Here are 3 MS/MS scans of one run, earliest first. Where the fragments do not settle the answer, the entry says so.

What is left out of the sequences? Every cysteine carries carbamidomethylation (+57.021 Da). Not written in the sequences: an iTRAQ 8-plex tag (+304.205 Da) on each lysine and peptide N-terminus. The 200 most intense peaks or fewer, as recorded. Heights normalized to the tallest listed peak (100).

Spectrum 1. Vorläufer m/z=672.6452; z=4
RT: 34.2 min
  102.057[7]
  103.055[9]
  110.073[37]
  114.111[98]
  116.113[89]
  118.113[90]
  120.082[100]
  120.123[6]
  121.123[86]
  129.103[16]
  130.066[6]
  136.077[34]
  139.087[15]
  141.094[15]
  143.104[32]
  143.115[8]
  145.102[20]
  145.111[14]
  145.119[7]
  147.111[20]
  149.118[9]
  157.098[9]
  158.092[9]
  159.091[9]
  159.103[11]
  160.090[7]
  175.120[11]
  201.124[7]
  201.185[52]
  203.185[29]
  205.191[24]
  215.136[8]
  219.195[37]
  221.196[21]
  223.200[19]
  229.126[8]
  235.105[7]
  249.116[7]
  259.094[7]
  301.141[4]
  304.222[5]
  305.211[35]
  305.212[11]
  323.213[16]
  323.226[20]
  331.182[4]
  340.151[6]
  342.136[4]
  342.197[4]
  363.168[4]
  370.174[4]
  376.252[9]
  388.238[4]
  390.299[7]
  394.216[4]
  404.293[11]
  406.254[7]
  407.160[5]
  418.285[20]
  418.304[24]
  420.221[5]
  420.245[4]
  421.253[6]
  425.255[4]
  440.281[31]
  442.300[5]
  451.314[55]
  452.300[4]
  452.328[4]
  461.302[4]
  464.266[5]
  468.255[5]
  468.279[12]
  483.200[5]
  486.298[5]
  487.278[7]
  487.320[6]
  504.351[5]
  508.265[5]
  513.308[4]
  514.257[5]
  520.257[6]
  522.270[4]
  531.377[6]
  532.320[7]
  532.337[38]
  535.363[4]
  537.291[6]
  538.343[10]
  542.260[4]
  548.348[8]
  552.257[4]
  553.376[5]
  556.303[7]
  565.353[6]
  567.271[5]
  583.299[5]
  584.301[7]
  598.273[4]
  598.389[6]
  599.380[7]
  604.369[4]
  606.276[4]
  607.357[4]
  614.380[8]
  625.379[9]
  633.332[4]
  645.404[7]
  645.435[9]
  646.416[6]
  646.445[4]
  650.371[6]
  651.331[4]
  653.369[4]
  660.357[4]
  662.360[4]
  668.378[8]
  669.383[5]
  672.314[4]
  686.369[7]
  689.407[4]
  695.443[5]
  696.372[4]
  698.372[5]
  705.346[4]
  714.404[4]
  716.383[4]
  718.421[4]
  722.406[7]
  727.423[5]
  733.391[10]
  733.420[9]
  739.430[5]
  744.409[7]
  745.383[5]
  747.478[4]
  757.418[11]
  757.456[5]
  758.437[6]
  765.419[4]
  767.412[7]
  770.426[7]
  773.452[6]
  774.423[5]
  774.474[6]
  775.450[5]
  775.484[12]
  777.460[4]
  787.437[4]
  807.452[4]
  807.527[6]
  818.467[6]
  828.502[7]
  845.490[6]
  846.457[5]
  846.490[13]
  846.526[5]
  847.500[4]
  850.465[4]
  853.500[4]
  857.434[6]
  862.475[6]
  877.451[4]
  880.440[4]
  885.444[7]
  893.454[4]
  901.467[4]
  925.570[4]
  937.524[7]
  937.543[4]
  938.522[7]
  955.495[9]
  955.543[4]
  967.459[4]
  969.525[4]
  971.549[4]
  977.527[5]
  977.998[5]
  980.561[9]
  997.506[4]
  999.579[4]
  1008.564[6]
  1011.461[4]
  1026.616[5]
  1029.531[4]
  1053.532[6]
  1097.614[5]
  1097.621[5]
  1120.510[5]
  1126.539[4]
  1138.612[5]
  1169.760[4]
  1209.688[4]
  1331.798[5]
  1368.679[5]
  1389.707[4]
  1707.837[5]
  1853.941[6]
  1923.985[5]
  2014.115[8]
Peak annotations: none made
Proposed peptide: unknown

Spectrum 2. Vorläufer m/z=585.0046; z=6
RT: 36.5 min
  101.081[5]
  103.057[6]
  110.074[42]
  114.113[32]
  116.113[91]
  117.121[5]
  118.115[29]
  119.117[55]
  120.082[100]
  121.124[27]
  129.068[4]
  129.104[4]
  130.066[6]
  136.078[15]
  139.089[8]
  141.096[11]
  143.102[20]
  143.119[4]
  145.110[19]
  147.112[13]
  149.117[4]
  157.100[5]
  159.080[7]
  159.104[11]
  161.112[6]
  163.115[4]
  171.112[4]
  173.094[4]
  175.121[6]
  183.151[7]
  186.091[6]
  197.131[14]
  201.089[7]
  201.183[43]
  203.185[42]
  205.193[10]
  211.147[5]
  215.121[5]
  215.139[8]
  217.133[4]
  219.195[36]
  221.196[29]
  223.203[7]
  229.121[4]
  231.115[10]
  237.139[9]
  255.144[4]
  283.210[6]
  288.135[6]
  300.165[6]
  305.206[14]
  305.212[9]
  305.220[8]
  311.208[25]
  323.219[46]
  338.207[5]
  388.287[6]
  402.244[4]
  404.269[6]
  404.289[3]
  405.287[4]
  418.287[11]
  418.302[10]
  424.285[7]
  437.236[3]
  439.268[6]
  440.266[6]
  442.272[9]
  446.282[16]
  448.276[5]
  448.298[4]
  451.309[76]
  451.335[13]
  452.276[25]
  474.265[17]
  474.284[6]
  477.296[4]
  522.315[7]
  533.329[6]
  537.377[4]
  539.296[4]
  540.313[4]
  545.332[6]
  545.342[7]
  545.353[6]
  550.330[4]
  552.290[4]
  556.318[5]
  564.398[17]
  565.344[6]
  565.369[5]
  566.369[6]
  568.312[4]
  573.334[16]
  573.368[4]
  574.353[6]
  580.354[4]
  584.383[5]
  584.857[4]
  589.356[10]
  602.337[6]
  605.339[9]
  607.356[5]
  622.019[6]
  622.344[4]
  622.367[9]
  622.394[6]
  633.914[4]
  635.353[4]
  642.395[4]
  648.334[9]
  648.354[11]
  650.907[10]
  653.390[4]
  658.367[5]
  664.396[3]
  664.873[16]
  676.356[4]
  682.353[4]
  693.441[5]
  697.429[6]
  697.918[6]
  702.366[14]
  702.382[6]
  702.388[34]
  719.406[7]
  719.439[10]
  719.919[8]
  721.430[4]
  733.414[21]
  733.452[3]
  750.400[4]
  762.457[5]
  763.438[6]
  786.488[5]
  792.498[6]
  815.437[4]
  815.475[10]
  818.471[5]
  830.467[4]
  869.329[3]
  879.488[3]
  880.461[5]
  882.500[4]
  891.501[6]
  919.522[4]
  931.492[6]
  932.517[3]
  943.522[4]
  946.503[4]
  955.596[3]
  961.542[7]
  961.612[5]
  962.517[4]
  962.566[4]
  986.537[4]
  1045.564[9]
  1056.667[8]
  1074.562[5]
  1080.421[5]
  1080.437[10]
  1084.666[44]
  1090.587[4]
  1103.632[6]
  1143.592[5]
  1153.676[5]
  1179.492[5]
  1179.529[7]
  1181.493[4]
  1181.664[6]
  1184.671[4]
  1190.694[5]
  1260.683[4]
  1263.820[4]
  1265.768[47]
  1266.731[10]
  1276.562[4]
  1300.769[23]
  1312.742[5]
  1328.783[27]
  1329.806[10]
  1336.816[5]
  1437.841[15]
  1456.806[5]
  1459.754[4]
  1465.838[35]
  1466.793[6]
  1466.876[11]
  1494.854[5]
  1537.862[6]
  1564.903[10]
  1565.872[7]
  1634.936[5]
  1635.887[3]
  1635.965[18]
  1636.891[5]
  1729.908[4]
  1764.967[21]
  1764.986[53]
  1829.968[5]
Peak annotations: none made
Proposed peptide: unidentified

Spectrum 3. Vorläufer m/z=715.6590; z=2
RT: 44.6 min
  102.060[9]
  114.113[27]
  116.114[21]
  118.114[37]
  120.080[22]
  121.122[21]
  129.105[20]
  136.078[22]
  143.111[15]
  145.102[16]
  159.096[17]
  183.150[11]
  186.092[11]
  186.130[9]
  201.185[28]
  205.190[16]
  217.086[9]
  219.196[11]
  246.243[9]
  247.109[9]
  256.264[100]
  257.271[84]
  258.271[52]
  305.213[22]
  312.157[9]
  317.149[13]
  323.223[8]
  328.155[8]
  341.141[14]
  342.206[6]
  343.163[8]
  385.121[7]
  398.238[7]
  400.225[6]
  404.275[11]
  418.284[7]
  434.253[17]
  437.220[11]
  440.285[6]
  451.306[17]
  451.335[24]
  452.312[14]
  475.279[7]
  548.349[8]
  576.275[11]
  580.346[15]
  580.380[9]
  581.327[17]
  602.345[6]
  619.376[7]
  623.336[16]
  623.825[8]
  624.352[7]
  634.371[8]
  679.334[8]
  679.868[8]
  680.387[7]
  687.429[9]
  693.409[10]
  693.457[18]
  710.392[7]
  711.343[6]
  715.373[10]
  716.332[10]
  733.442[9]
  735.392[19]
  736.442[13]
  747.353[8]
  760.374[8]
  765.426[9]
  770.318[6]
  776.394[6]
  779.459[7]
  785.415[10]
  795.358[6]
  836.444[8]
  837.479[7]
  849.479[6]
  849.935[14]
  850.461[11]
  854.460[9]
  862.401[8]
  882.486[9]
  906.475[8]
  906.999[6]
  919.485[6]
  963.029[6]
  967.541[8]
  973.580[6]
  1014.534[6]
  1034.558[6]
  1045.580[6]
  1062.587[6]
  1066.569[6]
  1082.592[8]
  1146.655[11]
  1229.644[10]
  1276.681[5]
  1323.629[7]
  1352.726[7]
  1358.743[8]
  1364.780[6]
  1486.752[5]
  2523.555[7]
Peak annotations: none made
Proposed peptide: no reliable match

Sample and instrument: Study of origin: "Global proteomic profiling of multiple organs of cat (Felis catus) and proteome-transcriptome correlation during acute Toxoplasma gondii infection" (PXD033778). Material from Felis catus was analysed. The sample: time: 7 days post-infection. Digestion: trypsin. MS/MS acquired on TripleTOF 5600.